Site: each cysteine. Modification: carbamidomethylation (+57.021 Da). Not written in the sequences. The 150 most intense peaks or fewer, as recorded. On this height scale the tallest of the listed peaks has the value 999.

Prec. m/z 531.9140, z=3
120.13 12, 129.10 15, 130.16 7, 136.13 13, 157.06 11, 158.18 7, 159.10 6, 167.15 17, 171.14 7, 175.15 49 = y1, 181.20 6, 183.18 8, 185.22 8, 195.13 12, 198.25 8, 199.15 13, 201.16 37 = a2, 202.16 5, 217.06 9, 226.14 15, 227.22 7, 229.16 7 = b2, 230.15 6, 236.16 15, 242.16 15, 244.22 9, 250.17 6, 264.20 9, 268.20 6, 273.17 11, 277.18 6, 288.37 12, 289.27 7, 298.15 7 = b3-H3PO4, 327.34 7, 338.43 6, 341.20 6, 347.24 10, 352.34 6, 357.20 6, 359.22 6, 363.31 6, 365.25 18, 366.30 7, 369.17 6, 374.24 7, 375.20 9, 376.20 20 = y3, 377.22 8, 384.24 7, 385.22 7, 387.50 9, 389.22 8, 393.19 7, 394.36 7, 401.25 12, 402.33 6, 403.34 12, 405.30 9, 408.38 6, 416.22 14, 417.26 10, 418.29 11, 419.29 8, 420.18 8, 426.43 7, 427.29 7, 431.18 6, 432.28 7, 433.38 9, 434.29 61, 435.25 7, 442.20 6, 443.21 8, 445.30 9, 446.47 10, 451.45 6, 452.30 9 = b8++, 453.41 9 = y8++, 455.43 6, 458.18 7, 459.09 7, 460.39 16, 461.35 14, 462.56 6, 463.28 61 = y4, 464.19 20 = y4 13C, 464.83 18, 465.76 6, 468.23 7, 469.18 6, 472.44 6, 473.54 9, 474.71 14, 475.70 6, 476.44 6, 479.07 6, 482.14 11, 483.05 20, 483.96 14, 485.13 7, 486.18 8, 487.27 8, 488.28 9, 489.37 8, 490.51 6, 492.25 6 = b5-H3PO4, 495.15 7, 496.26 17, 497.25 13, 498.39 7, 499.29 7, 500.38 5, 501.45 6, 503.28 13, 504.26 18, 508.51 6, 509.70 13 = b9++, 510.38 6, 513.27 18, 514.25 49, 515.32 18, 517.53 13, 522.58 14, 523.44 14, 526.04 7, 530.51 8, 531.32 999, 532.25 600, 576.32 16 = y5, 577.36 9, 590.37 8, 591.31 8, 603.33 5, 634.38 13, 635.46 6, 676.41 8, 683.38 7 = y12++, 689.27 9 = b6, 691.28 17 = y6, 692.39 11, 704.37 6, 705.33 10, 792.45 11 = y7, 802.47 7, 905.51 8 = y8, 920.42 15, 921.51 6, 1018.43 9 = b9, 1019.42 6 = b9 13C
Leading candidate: DLS[+79.9663]GHVLTDISSNR (secure, 99%)
Modifications: phosphorylation on S3
Molecular formula: C62H105N20O27P
Calculated monoisotopic mass: 1592.7196 Da
Precursor error: +0.4 ppm
Share of listed intensity explained: 10%
Backbone bonds with an ion: 8 of 13
Observed mass: 1592.720 Da

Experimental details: The biological source of the sample is Homo sapiens. Experimental condition: material: fresh frozen brain tissue; clinical group: normal brain. Which instrument? Orbitrap Fusion Lumos. Fragments were measured at unit resolution, so match them within 0.5 m/z.